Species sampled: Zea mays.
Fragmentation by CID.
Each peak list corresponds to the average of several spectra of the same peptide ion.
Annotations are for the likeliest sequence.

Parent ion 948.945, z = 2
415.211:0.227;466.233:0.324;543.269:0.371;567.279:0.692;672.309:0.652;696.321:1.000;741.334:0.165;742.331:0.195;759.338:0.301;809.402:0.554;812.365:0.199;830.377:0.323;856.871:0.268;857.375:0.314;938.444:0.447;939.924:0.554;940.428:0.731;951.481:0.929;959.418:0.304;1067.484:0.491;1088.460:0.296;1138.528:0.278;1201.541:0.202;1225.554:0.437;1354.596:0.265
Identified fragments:
415.211 → b4
466.233 → y3
543.269 → b5
567.279 → y4
672.309 → b6
696.321 → y5
741.334 → b7-H2O
759.338 → b7
809.402 → y6
812.365 → b8-H2O
830.377 → b8
856.871 → y14++
857.375 → y14++ M+1
938.444 → y7
939.924 → p-H2O++
940.428 → p-H2O++ M+1
959.418 → b9
1067.484 → y8
1088.460 → b10
1138.528 → y9
1201.541 → b11
1225.554 → y10
1354.596 → y11
Candidate peptides:
1. IAETQESAEEIETYQR: 99%
Modified residues: none | Share of listed intensity explained: 89% | Residues whose order the peaks leave open: I1-A2, E3-T4, Y14-R16